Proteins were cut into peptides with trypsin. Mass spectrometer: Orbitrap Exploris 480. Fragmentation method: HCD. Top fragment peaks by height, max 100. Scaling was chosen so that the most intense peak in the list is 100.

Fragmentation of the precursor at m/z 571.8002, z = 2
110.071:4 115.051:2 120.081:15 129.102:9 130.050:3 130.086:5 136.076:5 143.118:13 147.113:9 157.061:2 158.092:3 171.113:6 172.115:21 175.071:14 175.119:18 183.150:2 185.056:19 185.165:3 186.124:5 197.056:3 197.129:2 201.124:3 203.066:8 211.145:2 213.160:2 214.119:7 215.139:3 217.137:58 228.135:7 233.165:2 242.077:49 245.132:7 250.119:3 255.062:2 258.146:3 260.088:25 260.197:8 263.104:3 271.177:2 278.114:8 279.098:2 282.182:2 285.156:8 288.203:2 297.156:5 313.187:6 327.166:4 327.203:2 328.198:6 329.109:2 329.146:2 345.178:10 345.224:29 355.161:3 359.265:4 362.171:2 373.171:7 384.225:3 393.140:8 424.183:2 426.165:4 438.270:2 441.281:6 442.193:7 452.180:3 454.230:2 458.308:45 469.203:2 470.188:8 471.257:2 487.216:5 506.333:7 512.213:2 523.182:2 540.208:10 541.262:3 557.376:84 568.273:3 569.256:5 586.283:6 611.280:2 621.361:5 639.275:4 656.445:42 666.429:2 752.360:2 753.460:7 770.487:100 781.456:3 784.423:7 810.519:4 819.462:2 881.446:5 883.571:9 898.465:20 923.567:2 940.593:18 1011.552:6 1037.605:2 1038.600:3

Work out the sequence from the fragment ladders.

In neutral form, the 2+ precursor at m/z 571.8002 has a mass of 1141.586 Da.

y ions: C-terminus first, starting mass water plus a proton (19.018):
y1 147.113: +128.095 = K
y2 260.197: +113.084 = L/I
y3 359.265: +99.068 = V
y4 506.333: +147.068 = F
y5 621.361: +115.028 = D
y6 784.423: +163.062 = Y
y7 898.465: +114.042 = N
y8 1011.552: +113.087 = L/I
Subtract the last y ion from the whole peptide (MH+): 131.04 = M

The peptide that matches is MLNYDFVLK, with a calculated mass of 1141.584 Da. Caveat: nothing in these steps tells L from I.

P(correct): 99%
What each peak is: y1+ +K 147.113 | y2+ +L 260.197 | y3+ +V 359.265 | y4+ +F 506.333 | y5+ +D 621.361 | y6+ +Y 784.423 | y7+ +N 898.465 | y8+ +L 1011.552 | b2+ +ML 245.132 | y1-H2O+ 129.102 | y1-NH3+ 130.086 | y7-NH3+ 881.446 | a2+ 217.137 | imm. F 120.081 | imm. Y 136.076